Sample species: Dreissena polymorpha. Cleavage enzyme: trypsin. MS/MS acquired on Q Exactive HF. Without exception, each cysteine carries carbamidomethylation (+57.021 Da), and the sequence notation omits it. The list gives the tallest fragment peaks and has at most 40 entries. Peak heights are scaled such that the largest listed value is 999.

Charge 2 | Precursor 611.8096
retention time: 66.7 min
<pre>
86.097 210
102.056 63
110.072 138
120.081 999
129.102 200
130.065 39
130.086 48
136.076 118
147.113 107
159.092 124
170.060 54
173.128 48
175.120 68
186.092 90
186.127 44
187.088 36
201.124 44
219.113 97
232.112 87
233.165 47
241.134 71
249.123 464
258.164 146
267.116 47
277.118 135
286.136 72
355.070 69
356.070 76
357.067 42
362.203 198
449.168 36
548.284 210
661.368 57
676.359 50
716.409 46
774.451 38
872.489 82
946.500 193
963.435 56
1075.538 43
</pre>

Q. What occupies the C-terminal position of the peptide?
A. The residue is lysine (K).

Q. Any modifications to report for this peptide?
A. None.

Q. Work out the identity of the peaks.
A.
147.11 y1 +K
362.20 y3 +SQ
548.28 y4 +W
661.37 y5 +I
774.45 y6 +L
946.50 y8 +GD
1075.54 y9 +E
277.12 b2 +FE
449.17 b4 +GD
129.10 y1-H2O
130.09 y1-NH3
249.12 a2
86.10 imm. L/I
102.06 imm. E
120.08 imm. F
159.09 imm. W

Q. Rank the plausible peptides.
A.
* FEGDLIWSQK | near certain

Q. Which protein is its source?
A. Vitellinogen open beta-sheet domain-containing protein (DPMN_057004, A0A9D4CVN4), residues 30 to 39.

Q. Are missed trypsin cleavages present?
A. No, none.